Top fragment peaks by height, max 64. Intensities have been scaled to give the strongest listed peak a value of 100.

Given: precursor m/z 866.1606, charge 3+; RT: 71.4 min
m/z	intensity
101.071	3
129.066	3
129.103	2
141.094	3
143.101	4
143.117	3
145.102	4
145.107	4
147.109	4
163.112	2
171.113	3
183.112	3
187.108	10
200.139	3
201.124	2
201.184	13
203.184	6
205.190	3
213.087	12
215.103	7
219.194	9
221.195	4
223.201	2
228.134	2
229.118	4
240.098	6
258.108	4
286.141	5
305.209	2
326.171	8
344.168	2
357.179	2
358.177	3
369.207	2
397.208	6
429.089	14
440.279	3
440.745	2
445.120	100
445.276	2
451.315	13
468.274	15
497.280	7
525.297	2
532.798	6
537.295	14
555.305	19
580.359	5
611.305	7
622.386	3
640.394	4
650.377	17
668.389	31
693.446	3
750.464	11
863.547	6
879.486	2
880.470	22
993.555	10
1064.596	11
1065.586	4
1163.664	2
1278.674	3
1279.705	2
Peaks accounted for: 451.315 = y1 +K[iTRAQ8plex] | 580.359 = y2 +E | 693.446 = y3 +L | 750.464 = y4 +G | 863.547 = y5 +I | 468.274 = b1 +[iTRAQ8plex]-Y | 555.305 = b2 +S | 668.389 = b3 +I | 880.470 = b5 +PD | 993.555 = b6 +L | 1064.596 = b7 +A | 1163.664 = b8 +V | 1278.674 = b9 +D | 537.295 = b2-H2O | 650.377 = b3-H2O | 440.279 = a1 | 640.394 = a3 | 286.141 = AVD internal | 326.171 = IPD internal | 357.179 = VEQ internal | 397.208 = PDLA internal | 611.305 = PDLAVD internal | 101.071 = immonium Q | 305.209 = cleaved tag | 1065.586 = b7 M+1
Candidates, best first: {"[iTRAQ8plex]-YSIPDLAVDVEQVIGLEK[iTRAQ8plex]": "99%"}
Theoretical neutral mass: 2595.4621 Da
Mass error: -0.8 ppm
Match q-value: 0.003
Measured neutral mass: 2595.460 Da

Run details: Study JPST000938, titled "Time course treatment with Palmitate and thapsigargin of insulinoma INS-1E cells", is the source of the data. The sample under study is from Rattus rattus. Experimental condition: material: INS-1E insulinoma cells; strain: INS-1E. Protease: trypsin. The instrument in this experiment was LTQ Orbitrap Velos; ions were fragmented by HCD.